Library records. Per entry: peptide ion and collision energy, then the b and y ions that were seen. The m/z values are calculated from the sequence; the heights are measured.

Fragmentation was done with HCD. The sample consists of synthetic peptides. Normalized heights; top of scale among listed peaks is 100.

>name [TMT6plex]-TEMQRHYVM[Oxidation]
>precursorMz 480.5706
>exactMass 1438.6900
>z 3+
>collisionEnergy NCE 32
peak 166.053 / 41.0 (y1); peak 265.122 / 9.0 (y2);
peak 331.218 / 1.0 (b1); peak 428.185 / 1.0 (y3);
peak 438.234 / 28.0 (b5 2+); peak 460.260 / 11.0 (b2);
peak 506.763 / 100.0 (b6 2+); peak 588.295 / 98.0 (b7 2+);
peak 591.301 / 5.0 (b3); peak 637.829 / 32.0 (b8 2+);
peak 719.360 / 4.0 (b4); peak 721.345 / 2.0 (y5);
peak 875.461 / 7.0 (b5); peak 1012.520 / 2.0 (b6)

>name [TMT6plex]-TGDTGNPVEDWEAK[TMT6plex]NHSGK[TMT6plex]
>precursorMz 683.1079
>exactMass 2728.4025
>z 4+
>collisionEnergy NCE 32
peak 331.218 / 5.0 (b1); peak 376.276 / 12.0 (y1);
peak 388.239 / 3.0 (b2); peak 400.580 / 2.0 (y7 3+);
peak 433.297 / 18.0 (y2); peak 503.266 / 26.0 (b3);
peak 505.621 / 1.0 (y9 3+); peak 520.329 / 27.0 (y3);
peak 564.848 / 4.0 (y6 2+); peak 600.367 / 14.0 (y7 2+);
peak 604.314 / 12.0 (b4); peak 657.388 / 13.0 (y4);
peak 661.335 / 34.0 (b5); peak 664.888 / 12.0 (y8 2+);
peak 757.928 / 15.0 (y9 2+); peak 771.431 / 8.0 (y5);
peak 775.378 / 100.0 (b6); peak 815.441 / 11.0 (y10 2+);
peak 879.962 / 18.0 (y11 2+); peak 929.497 / 3.0 (y12 2+);
peak 971.500 / 4.0 (b8); peak 978.023 / 2.0 (y13 2+);
peak 1100.542 / 1.0 (b9); peak 1215.569 / 5.0 (b10)

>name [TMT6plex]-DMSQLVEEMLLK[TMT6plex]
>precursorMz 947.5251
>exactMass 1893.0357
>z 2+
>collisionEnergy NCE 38
peak 376.276 / 100.0 (y1); peak 489.360 / 58.0 (y2);
peak 602.444 / 37.0 (y3); peak 691.328 / 99.0 (b4);
peak 733.484 / 29.0 (y4); peak 804.412 / 84.0 (b5);
peak 862.527 / 21.0 (y5); peak 903.481 / 60.0 (b6);
peak 991.570 / 34.0 (y6); peak 1032.523 / 43.0 (b7);
peak 1090.638 / 24.0 (y7); peak 1161.566 / 59.0 (b8);
peak 1203.722 / 12.0 (y8); peak 1292.606 / 39.0 (b9);
peak 1405.690 / 23.0 (b10); peak 1518.775 / 7.0 (b11)

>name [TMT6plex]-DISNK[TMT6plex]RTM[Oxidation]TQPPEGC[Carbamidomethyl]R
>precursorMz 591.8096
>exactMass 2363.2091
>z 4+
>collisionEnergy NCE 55
peak 175.119 / 59.0 (y1); peak 309.637 / 4.0 (y5 2+);
peak 335.150 / 7.0 (y2); peak 345.197 / 100.0 (b1);
peak 391.577 / 4.0 (b6 3+); peak 392.171 / 51.0 (y3);
peak 425.259 / 2.0 (b7 3+); peak 450.208 / 3.0 (y11 3+);
peak 458.281 / 30.0 (b2); peak 508.811 / 22.0 (b5 2+);
peak 521.214 / 11.0 (y4); peak 545.313 / 19.0 (b3);
peak 586.861 / 2.0 (b6 2+); peak 618.266 / 32.0 (y5);
peak 637.385 / 2.0 (b7 2+); peak 658.356 / 1.0 (b13 3+);
peak 659.356 / 14.0 (b4); peak 677.363 / 5.0 (b14 3+);
peak 715.319 / 23.0 (y6); peak 843.378 / 6.0 (y7)

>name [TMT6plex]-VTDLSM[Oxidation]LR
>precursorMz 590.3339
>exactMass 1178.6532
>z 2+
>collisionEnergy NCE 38
peak 175.119 / 53.3 (y1); peak 288.203 / 13.3 (y2);
peak 329.239 / 26.7 (b1); peak 430.286 / 6.7 (b2);
peak 545.313 / 100.0 (b3); peak 635.354 / 13.3 (y5);
peak 658.397 / 20.0 (b4); peak 745.429 / 20.0 (b5)

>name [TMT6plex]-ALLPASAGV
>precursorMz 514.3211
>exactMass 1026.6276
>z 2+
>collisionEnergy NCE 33
peak 118.086 / 9.0 (y1); peak 175.108 / 26.0 (y2);
peak 246.145 / 6.0 (y3); peak 301.207 / 3.0 (b1);
peak 333.177 / 2.0 (y4); peak 414.291 / 16.0 (b2);
peak 501.267 / 3.0 (y6); peak 527.375 / 100.0 (b3);
peak 624.428 / 2.0 (b4); peak 695.465 / 29.0 (b5);
peak 782.497 / 21.0 (b6); peak 853.534 / 8.0 (b7);
peak 910.556 / 8.0 (b8)

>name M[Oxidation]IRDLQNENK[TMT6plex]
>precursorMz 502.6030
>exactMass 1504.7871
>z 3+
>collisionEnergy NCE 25
peak 245.663 / 4.0 (y2 2+); peak 261.127 / 4.0 (b2);
peak 266.631 / 2.0 (b4 2+); peak 323.173 / 6.0 (b5 2+);
peak 367.206 / 7.0 (y4 2+); peak 376.276 / 52.0 (y1);
peak 387.202 / 22.0 (b6 2+); peak 417.228 / 2.0 (b3);
peak 431.235 / 2.0 (y5 2+); peak 444.224 / 21.0 (b7 2+);
peak 490.319 / 100.0 (y2); peak 508.745 / 15.0 (b8 2+);
peak 532.255 / 7.0 (b4); peak 619.361 / 27.0 (y3);
peak 623.341 / 5.0 (y8 2+); peak 645.339 / 29.0 (b5);
peak 733.404 / 31.0 (y4); peak 773.397 / 50.0 (b6);
peak 887.440 / 14.0 (b7); peak 1016.483 / 3.0 (b8)

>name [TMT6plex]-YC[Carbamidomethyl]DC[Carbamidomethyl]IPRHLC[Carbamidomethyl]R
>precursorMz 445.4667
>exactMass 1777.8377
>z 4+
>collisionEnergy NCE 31
peak 175.119 / 6.0 (y1); peak 280.154 / 4.0 (y6 3+);
peak 293.150 / 1.0 (y4 2+); peak 335.150 / 4.0 (y2);
peak 371.200 / 3.0 (y5 2+); peak 393.234 / 11.0 (b1);
peak 419.727 / 100.0 (y6 2+); peak 448.234 / 5.0 (y3);
peak 476.269 / 14.0 (y7 2+); peak 553.264 / 9.0 (b2);
peak 556.284 / 16.0 (y8 2+); peak 585.293 / 7.0 (y4);
peak 597.784 / 2.0 (b7 2+); peak 613.798 / 9.0 (y9 2+);
peak 666.313 / 1.0 (b8 2+); peak 668.291 / 22.0 (b3);
peak 693.813 / 2.0 (y10 2+); peak 828.322 / 15.0 (b4)

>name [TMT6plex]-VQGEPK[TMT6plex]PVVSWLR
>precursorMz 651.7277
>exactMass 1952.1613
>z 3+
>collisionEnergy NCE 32
peak 175.119 / 38.5 (y1); peak 329.239 / 23.1 (b1);
peak 457.297 / 7.7 (b2); peak 549.340 / 53.9 (b6 2+);
peak 643.361 / 46.1 (b4); peak 647.400 / 23.1 (b8 2+);
peak 655.911 / 100.0 (y9 2+); peak 696.934 / 23.1 (b9 2+);
peak 740.450 / 30.8 (b10 2+); peak 748.943 / 23.1 (y11 2+);
peak 812.972 / 38.5 (y12 2+); peak 833.490 / 23.1 (b11 2+);
peak 856.504 / 30.8 (y7); peak 890.032 / 30.8 (b12 2+)